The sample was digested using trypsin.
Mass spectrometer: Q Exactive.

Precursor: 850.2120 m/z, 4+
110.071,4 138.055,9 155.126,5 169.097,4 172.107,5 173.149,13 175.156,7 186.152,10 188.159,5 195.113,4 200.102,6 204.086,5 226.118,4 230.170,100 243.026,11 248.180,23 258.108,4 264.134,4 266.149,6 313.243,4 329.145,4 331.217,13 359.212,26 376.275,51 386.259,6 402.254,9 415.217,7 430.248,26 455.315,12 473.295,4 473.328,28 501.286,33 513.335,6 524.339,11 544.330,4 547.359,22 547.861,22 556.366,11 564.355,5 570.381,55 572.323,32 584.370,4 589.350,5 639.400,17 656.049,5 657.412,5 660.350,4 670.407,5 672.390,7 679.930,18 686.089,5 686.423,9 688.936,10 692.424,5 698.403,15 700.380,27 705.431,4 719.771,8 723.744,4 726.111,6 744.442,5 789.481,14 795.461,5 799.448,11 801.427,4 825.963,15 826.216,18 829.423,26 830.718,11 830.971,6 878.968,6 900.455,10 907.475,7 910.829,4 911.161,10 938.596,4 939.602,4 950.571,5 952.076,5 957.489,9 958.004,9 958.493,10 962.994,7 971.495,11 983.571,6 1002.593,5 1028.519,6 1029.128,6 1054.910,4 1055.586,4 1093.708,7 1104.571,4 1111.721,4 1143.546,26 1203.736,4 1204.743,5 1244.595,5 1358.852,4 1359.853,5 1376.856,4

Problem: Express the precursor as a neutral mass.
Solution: It comes to 3396.819 Da, via (m/z − 1.00728) × 4.

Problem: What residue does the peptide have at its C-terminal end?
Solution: Lysine, written K.

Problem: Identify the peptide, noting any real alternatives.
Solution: [TMT6plex]-EAAAQEAGADTPGK[TMT6plex]GEPPAPK[TMT6plex]S[Phospho]PPK[TMT6plex] [0.98]

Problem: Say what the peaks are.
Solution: 376.275 y1, 473.328 y2, 570.381 y3, 359.212 b1, 430.248 b2, 501.286 b3, 572.323 b4, 700.380 b5, 829.423 b6, 900.455 b7, 957.489 b8, 1028.519 b9, 1143.546 b10, 1244.595 b11, 971.495 b16(2+), 455.315 y2-H2O, 639.400 y4-H3PO4, 1093.708 y6-H3PO4, 547.359 y6-H3PO4(2+), 1358.852 y9-H3PO4, 679.930 y9-H3PO4(2+), 331.217 a1, 402.254 a2, 473.295 a3, 544.330 a4, 672.390 a5, 801.427 a6, 169.097 int(PA), 172.107 int(AQ-CO), 195.113 int(PP), 200.102 int(AQ), 258.108 int(QE), 266.149 int(PPA), 329.145 int(AQE), 698.403 int(PGK[TMT6plex]GE), 230.170 cleaved tag, 547.861 y6-H3PO4(2+) M+1, 958.493 b8 M+1, 1359.853 y9-H3PO4 M+1

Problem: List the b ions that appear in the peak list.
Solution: b1, b2, b3, b4, b5, b6, b7, b8, b9, b10, b11 and b16.

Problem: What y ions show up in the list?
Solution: y1, y2 and y3.